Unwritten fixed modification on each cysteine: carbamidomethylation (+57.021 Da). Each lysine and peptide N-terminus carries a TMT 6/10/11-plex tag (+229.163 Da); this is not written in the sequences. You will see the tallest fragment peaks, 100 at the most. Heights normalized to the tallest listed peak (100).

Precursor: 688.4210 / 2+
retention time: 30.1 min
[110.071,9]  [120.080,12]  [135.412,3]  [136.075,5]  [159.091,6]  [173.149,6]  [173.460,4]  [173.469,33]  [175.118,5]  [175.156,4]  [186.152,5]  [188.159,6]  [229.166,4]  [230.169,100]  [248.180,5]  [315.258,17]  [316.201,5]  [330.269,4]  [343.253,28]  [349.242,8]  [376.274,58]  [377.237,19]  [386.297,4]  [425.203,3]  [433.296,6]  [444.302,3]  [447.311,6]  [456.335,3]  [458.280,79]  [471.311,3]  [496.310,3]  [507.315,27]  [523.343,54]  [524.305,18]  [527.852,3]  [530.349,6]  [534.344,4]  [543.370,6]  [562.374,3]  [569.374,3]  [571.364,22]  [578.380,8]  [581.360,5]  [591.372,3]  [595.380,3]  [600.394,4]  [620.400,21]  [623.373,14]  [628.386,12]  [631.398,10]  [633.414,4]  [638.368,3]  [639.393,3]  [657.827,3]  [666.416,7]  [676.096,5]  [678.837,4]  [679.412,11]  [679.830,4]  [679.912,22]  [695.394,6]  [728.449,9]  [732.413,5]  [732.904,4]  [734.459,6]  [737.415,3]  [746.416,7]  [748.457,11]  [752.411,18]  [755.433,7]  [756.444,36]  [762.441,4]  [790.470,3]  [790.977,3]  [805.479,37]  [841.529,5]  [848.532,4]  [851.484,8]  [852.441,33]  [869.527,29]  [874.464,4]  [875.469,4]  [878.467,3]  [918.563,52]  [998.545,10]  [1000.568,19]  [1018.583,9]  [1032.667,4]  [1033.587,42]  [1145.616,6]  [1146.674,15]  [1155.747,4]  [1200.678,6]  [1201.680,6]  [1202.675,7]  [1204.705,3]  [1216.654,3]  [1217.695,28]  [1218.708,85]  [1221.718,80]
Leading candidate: LN(deam)LGQLMK, 0.99
PTMs: deamidation on N2
Error: -2.6 ppm
Intensity explained: 47%
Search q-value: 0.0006
Interpreted peaks:
cleaved tag 230.169
b2 458.280
y1 376.274
y6 918.563
y7 1033.587
y5 805.479
b5 756.444
b6 869.527
b1 343.253
y2 507.315
b3 571.364
precursor-NH3^2 679.912
y3 620.400
b7 1000.568
a1 315.258
b4 628.386
precursor-H2O^2 679.412
y4 748.457
a5 728.449
a3 543.370
a6 841.529
a4 600.394

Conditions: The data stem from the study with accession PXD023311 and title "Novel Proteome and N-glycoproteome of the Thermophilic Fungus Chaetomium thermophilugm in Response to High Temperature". The sample under study is from Thermochaetoides thermophila. Sample conditions: strain: CGMCC 3.17990; material: mycelium; medium: CCM medium; time: 3 days growth; temperature: 30, 50 and 55 °C mixed in one TMT set; fraction: 18. The peptides come from proteins digested with trypsin. MS2 spectra: HCD, acquired on Q Exactive Plus.